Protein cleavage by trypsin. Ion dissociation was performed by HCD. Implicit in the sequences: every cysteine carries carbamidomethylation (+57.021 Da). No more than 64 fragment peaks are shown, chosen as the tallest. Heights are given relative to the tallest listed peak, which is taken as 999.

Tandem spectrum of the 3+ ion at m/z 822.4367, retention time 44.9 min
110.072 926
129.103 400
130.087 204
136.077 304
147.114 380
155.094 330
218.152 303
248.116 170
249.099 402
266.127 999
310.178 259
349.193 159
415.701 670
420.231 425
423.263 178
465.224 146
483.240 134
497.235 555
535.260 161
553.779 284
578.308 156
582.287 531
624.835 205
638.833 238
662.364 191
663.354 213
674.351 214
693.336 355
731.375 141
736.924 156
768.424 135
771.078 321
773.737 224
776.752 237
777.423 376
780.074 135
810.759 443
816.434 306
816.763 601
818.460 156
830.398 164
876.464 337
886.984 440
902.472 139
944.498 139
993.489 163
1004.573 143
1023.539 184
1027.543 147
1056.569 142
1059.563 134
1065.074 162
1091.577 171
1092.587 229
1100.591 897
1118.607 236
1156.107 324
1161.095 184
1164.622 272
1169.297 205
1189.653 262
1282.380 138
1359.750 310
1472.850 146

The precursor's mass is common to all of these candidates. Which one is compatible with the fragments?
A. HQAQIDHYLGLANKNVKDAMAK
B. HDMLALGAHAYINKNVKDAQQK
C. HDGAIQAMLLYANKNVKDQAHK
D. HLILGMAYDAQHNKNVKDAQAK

The answer is A.

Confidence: 99%
Fragment ions: [(110.072, "imm. H"), (129.103, "y1-H2O"), (130.087, "y1-NH3"), (136.077, "imm. Y"), (147.114, "y1"), (218.152, "y2"), (248.116, "b2-H2O"), (249.099, "b2-NH3"), (266.127, "b2"), (349.193, "y3"), (415.701, "b7^2"), (420.231, "y4"), (465.224, "b4"), (497.235, "b8^2"), (535.260, "y5"), (553.779, "b9^2"), (578.308, "b5"), (582.287, "b10^2"), (638.833, "b11^2"), (663.354, "y6"), (674.351, "b12^2"), (693.336, "b6"), (731.375, "b13^2"), (736.924, "y14^2"), (776.752, "y21^3"), (816.434, "parent-H2O^3"), (816.763, "parent-NH3^3"), (818.460, "y15^2"), (830.398, "b7"), (876.464, "y8"), (886.984, "y16^2"), (944.498, "y17^2"), (1004.573, "y9"), (1023.539, "b18^2"), (1056.569, "y19-NH3^2"), (1065.074, "y19^2"), (1091.577, "y20-H2O^2"), (1100.591, "y20^2"), (1118.607, "y10"), (1156.107, "y21-NH3^2"), (1164.622, "y21^2"), (1189.653, "y11"), (1359.750, "y13"), (1472.850, "y14")]